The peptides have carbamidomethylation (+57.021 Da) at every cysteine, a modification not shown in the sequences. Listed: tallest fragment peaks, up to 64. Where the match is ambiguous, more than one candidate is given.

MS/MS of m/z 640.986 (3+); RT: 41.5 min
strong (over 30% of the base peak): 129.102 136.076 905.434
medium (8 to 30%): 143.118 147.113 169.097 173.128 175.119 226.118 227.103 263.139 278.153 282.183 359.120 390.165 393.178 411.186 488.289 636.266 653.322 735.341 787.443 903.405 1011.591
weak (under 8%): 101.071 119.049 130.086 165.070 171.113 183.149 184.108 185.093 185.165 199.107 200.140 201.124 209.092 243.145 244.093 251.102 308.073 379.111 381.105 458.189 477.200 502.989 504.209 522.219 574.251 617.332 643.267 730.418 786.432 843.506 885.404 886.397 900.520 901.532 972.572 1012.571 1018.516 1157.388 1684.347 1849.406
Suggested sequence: NKPSPEYSIGLVNEDMK
Reliability: 0.99
Alternative assignments: none
Modifications: none
Elemental formula: C83H133N21O29S
Matched intensity: 72%
What each peak is: 129.102: y1-H2O | 136.076: Y immonium | 905.434: y8 | 636.266: y5 | 278.153: y2 | 411.186: int(PSPE) | 735.341: y6 | 147.113: y1 | 226.118: b2-NH3 | 227.103: int(PE) | 653.322: b6 | 359.120: int(NED) | 173.128: int(SI-CO) | 393.178: y3 | 390.165: int(PEY) | 903.405: b8 | 143.118: int(IG-CO) | 885.404: b8-H2O | 209.092: int(PE-H2O) | 522.219: y4 | 243.145: b2 | 458.189: int(VNED) | 171.113: int(IG) | 185.093: int(PS) | 574.251: int(PSPEY) | 1018.516: y9 | 244.093: int(NE) | 886.397: b8-NH3 | 199.107: int(PE-CO) | 504.209: y4-H2O | 251.102: int(YS) | 130.086: y1-NH3 | 201.124: int(SI)

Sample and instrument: The sample: organism: Treponema pedis; material: cell pellet. enzyme=trypsin. Instrument: Q Exactive.